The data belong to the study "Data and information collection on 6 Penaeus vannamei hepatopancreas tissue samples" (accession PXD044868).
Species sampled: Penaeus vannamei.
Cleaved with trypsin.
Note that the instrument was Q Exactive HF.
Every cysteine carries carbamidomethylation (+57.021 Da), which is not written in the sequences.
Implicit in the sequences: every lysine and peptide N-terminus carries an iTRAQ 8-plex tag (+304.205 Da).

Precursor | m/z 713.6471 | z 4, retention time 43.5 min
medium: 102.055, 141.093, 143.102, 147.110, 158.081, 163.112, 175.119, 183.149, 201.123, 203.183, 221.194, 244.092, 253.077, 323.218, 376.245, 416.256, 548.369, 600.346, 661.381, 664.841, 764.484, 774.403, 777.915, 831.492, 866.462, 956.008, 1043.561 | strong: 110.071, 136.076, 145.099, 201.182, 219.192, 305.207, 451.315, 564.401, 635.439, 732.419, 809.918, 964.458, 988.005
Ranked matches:
* AEDKFSGM[Oxidation]GAIAGDIEAIK, very high, 99%
PTMs: oxidation on M8
Formula: C104[13C]21H207N30[15N]3O39S
Monoisotopic mass: 2850.5565 Da
Precursor mass error: +1.0 ppm
Backbone bonds with an ion: 10 of 18
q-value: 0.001
From protein: Dystonin (C7M84_001424, A0A423TTR8)
Order not shown by the fragments: E2-F5, S6-G9, A12-D14
Fragment ions:
ion	m/z
Imm-E	102.055
int AGD	244.092
b1	376.245
y1	451.315
y2	564.401
b5²⁺	600.346
y3	635.439
y4	764.484
b9²⁺	774.403
b10²⁺	809.918
b11²⁺	866.462
b14²⁺	988.005